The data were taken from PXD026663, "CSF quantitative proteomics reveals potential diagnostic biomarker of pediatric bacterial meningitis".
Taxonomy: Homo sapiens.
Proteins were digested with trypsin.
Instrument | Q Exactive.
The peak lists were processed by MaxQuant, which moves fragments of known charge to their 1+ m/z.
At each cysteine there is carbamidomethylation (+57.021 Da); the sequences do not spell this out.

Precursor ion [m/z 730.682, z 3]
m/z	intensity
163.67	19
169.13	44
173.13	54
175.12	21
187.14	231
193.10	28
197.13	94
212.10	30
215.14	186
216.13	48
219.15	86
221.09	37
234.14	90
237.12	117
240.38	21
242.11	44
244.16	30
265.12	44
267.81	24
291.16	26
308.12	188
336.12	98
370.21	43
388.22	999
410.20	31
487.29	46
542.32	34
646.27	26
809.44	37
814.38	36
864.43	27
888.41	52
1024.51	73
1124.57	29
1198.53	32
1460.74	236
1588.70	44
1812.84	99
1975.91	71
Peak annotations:
234.14 → y2 +SK
291.16 → y3 +G
388.22 → y4 +P
487.29 → y5 +V
1812.84 → y18
1975.91 → y19 +Y
215.14 → b2 +IT
1198.53 → b12
216.13 → y2-H2O
370.21 → y4-H2O
197.13 → b2-H2O
187.14 → a2
193.10 → int. YG-CO
221.09 → int. YG
237.12 → int. TY-CO
242.11 → int. PGS
265.12 → int. TY
Matches: {"ITYGETGGNSPVQEFTVPGSK, carrying a sodium ion in place of a proton (+21.982 Da) at an undetermined site": "tentative, 40%"}
Measured neutral mass: 2189.024 Da